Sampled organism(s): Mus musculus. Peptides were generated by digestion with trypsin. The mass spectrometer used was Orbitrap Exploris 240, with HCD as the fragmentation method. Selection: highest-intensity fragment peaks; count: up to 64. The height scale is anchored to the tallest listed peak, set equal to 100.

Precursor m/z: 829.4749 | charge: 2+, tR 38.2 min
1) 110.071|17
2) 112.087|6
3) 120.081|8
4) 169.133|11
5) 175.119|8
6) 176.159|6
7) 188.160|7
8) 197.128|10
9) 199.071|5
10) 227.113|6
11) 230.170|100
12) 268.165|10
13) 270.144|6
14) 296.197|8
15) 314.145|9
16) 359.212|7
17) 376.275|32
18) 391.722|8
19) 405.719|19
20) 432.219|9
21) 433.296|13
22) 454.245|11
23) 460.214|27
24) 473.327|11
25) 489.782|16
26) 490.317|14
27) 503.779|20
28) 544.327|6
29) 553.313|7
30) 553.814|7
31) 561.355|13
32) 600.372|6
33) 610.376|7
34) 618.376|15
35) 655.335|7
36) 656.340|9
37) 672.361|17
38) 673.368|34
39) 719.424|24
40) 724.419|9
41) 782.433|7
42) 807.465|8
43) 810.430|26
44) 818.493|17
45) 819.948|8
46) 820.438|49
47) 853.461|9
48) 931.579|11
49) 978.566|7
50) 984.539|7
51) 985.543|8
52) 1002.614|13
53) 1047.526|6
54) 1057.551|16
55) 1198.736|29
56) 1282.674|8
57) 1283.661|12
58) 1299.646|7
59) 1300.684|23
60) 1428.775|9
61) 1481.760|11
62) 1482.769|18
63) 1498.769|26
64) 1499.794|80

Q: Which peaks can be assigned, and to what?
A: [(230.170, "tag ion"), (376.275, "y1+"), (1198.736, "y10+"), (460.214, "b4+"), (719.424, "y5+"), (818.493, "y6+"), (618.376, "y4+"), (490.317, "y2+"), (1002.614, "y8+"), (561.355, "y3+"), (931.579, "y7+"), (268.165, "int. PVA"), (656.340, "b6+"), (432.219, "a4+"), (1282.674, "b13+"), (112.087, "immonium R-NH3"), (544.327, "y3-NH3+"), (199.071, "b2-H2O+")]

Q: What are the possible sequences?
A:
1. [+42.0106]-SSSRPVALVTGANK[+229.1629], 99%

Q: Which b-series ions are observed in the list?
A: b4, b6 and b13.

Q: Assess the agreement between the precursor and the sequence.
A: m/z calculated: 829.4754. Resulting error: -0.6 ppm.

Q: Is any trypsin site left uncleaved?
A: There are none.